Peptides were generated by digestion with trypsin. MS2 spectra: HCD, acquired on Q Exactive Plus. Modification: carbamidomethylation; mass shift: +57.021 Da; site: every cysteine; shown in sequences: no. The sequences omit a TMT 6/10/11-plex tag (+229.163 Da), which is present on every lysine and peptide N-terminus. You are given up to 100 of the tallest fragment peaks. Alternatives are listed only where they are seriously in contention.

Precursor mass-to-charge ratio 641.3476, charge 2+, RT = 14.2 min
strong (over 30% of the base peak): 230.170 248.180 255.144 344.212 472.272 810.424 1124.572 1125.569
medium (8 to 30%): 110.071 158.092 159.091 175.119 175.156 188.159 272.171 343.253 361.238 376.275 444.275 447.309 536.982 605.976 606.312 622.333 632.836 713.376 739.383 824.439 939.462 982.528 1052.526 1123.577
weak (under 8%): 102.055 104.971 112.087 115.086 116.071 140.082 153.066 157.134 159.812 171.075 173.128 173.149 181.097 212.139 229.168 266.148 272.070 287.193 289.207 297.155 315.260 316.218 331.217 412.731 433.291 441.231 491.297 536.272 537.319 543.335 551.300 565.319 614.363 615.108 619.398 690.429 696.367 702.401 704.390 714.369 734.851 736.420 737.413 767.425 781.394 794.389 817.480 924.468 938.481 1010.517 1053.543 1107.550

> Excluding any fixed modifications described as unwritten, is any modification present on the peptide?
Nope.

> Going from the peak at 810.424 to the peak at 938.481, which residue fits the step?
The spacing of 128.057 matches glutamine (Q), whose residue mass is 128.059.

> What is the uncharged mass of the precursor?
Multiplying (m/z − 1.00728) by 2 gives a neutral mass of 1280.681 Da.

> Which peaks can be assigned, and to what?
175.119 y1+ +R
272.171 y2+ +P
713.376 y6+
810.424 y7+ +P
938.481 y8+ +Q
344.212 b1+ +N
472.272 b2+ +Q
737.413 b5+ +PPA
824.439 b6+ +S
1010.517 b7+ +W
158.092 y1-NH3+
255.144 y2-NH3+
316.218 a1+
444.275 a2+
982.528 a7+
632.836 precursor-NH3++
266.148 internal-PPA
112.087 imm R-NH3
159.091 imm W
230.170 cleaved tag

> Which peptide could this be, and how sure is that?
NQPPASWPR (99%)

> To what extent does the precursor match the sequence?
The theoretical m/z is 641.3487, which gives an error of -1.7 ppm.